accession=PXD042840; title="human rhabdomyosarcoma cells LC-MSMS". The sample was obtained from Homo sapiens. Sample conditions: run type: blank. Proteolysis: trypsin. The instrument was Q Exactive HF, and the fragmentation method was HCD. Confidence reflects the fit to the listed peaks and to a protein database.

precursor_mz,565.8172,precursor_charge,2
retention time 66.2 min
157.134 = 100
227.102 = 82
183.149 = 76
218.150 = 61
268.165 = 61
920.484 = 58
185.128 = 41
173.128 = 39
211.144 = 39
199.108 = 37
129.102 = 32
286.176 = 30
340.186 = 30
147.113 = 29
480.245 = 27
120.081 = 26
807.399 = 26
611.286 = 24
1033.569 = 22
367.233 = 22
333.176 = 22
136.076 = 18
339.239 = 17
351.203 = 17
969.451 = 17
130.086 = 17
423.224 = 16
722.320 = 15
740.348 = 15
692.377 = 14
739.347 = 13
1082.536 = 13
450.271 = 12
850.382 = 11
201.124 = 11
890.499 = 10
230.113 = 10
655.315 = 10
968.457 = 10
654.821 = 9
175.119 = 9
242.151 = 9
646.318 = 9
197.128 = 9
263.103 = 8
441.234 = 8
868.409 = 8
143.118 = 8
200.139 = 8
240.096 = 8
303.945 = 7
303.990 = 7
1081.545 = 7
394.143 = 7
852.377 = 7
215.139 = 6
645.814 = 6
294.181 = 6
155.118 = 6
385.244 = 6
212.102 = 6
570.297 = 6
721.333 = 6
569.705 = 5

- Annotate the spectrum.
  imm F	120.081
y1-H2O	129.102
y1-NH3	130.086
y1	147.113
a2	183.149
b2	211.144
y2	294.181
y3	351.203
y4	450.271
y6	692.377
y7	807.399
y8	920.484
y9	1033.569

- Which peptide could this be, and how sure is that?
  PLLDNQVGFK
Reliability: firm